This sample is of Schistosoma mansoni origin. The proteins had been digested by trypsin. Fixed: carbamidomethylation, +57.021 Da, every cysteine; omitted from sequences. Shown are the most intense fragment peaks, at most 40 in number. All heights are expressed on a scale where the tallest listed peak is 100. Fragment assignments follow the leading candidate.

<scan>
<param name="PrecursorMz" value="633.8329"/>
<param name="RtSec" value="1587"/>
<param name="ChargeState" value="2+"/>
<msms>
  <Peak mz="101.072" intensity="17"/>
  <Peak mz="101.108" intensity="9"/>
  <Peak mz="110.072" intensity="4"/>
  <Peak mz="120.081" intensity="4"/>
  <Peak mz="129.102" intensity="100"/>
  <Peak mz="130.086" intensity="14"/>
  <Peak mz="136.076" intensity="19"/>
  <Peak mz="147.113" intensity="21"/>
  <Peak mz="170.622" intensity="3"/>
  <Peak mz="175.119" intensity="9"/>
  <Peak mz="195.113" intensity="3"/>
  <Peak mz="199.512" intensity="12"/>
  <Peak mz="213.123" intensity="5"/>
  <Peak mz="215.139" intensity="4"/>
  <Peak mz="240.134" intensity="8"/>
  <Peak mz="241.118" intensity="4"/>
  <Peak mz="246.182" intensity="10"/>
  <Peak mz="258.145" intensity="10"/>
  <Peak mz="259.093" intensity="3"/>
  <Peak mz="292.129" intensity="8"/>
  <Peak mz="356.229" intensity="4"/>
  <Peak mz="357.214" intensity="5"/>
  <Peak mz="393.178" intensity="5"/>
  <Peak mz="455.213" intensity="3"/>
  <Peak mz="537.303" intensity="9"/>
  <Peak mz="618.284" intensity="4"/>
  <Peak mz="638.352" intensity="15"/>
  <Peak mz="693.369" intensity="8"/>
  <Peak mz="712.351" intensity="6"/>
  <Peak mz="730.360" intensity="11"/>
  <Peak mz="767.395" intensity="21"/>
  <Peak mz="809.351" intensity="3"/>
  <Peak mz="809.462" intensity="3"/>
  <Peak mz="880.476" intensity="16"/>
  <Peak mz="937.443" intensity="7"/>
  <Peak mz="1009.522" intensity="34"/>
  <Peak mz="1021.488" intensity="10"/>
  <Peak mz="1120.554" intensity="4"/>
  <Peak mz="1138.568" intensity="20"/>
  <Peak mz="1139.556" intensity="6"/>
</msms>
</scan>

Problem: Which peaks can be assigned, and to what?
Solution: 101.072: Imm-Q | 101.108: a1+ | 129.102: y1-H2O+ | 130.086: y1-NH3+ | 136.076: Imm-Y | 147.113: y1+ | 240.134: b2-H2O+ | 241.118: b2-NH3+ | 246.182: y2+ | 258.145: b2+ | 259.093: internal-EE | 292.129: internal-YQ | 356.229: y3-H2O+ | 357.214: y3-NH3+ | 393.178: internal-TYQ | 537.303: y4+ | 638.352: y5+ | 712.351: b6-H2O+ | 730.360: b6+ | 767.395: y6+ | 880.476: y7+ | 1009.522: y8+ | 1021.488: b8+ | 1120.554: b9+ | 1138.568: y9+

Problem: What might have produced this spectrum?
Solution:
#1 KEEIETYQVK [very strong, 99%]

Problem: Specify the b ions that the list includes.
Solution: b2, b6, b8 and b9.